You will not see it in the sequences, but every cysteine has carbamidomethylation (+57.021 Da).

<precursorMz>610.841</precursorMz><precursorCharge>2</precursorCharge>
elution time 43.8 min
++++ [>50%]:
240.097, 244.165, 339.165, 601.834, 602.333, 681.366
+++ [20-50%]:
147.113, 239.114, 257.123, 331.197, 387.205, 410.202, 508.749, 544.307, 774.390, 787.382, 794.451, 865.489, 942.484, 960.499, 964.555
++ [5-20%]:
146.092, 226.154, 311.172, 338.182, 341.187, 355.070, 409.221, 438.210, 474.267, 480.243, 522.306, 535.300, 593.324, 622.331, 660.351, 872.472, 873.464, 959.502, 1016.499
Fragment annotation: 147.113 y1+ | 226.154 y2-H2O+ | 239.114 b2-H2O+ | 240.097 b2-NH3+ | 244.165 y2+ | 257.123 b2+ | 331.197 y3+ | 338.182 b3-H2O+ | 339.165 b3-NH3+ | 341.187 y6++ | 387.205 b7-H2O++ | 409.221 b4-H2O+ | 410.202 b4-NH3+ | 438.210 internal-HNVS | 474.267 y9-NH3++ | 522.306 b5-H2O+ | 544.307 y5+ | 601.834 p-H2O++ | 602.333 p-H2O++ 13C | 660.351 b6-NH3+ | 681.366 y6+ | 774.390 b7-NH3+ | 794.451 y7+ | 865.489 y8+ | 872.472 b8-H2O+ | 873.464 b8-NH3+ | 959.502 b9-H2O+ | 964.555 y9+
Proposed peptide: QQVALHNVSPK
Confidence: weak
Lower-ranked matches: QQVAIHNVSPK - weak
Neutral mass: 1219.667 Da

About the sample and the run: Sample conditions: organism: Bdellovibrio bacteriovorus; material: cells; extract: whole cell extract; method: Q Exactive, HCD, 120 min gradient. Proteins were digested with trypsin. Peptides were fragmented with HCD.